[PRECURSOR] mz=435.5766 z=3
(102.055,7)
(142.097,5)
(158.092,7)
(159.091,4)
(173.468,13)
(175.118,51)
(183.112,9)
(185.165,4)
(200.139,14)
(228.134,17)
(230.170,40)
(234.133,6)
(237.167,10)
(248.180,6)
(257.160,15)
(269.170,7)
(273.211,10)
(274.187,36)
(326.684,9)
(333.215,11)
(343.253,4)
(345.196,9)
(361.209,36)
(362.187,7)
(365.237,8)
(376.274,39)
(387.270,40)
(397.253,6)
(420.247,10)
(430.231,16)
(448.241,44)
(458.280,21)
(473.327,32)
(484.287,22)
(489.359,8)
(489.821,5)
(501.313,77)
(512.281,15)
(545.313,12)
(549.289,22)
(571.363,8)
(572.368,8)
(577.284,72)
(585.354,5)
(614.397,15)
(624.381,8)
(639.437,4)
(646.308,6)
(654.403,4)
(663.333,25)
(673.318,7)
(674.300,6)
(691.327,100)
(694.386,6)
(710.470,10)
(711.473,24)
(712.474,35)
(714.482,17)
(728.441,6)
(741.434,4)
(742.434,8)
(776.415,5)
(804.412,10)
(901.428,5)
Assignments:
175.118 y1 +R
274.187 y2 +V
387.270 y3 +I
501.313 y4 +N
614.397 y5 +L
728.441 y6 +N
361.209 b1 +(tmt)-M
448.241 b2 +S
577.284 b3 +E
691.327 b4 +N
804.412 b5 +L
158.092 y1-NH3
257.160 y2-NH3
484.287 y4-NH3
430.231 b2-H2O
673.318 b4-H2O
674.300 b4-NH3
901.428 b6-NH3
333.215 a1
420.247 a2
549.289 a3
663.333 a4
776.415 a5
200.139 internal-NL-CO
228.134 internal-NL
102.055 immonium E
230.170 cleaved tag
Match: (tmt)-MSENLNIVR
ID confidence: 0.99
Modified residues: a TMT 6/10/11-plex tag on the N-terminus
Intensity explained: 64%
Bonds covered: 8 of 8
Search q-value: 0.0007
Residues whose order the peaks leave open: none

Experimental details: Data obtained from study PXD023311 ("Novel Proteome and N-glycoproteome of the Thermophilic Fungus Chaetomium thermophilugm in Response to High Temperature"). Organism: Thermochaetoides thermophila. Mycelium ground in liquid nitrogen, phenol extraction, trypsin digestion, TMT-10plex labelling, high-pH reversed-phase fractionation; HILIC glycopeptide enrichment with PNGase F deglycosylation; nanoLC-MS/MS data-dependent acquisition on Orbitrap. Recorded for this sample: strain: CGMCC 3.17990; material: mycelium; medium: CCM medium; time: 3 days growth; temperature: 30, 50 and 55 °C mixed in one TMT set; fraction: 8. The digesting enzyme was trypsin. Instrument: Q Exactive Plus, HCD.